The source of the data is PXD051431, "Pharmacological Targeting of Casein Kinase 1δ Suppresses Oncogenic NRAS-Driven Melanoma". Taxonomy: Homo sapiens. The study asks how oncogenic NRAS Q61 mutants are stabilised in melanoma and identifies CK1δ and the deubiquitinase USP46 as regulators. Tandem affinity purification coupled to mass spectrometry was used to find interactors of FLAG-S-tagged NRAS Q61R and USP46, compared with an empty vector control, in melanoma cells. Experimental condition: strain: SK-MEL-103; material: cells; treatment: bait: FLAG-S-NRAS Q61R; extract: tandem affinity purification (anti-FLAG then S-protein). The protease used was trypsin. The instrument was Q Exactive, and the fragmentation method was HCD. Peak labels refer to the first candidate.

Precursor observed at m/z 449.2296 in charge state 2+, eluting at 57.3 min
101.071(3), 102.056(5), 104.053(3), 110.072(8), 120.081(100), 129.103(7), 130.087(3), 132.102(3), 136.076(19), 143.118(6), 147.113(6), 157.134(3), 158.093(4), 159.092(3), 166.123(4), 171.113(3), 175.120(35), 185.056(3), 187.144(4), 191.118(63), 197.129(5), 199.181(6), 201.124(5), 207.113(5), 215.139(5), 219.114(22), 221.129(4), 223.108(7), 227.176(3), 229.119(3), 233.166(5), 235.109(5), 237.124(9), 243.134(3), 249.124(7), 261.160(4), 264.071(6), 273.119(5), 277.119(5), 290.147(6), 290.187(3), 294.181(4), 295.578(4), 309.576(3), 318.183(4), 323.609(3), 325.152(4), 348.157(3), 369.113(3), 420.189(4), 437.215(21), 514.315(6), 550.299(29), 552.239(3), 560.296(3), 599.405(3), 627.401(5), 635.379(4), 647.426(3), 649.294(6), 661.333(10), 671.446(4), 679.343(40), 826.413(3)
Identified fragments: 175.120 (y1) | 290.147 (y2) | 437.215 (y3) | 550.299 (y4) | 679.343 (y5) | 826.413 (y6) | 219.114 (b2) | 348.157 (b3) | 158.093 (y1-NH3) | 273.119 (y2-NH3) | 420.189 (y3-NH3) | 661.333 (y5-H2O) | 191.118 (a2) | 215.139 (internal-EL-CO) | 233.166 (internal-LF-CO) | 243.134 (internal-EL) | 249.124 (internal-FE-CO) | 261.160 (internal-LF) | 277.119 (internal-FE) | 102.056 (E immonium) | 120.081 (F immonium)
Possible sequences: {"AFELFDR": 0.99}
Chemical formula: C42H60N10O12
Share of listed intensity explained: 65%
Backbone bonds with an ion: 6 of 6
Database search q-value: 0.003
Protein match: Myosin light chain 6B (MYL6B, P14649)
Location: 72-78
Taxon: Homo sapiens
Observed mass: 896.445 Da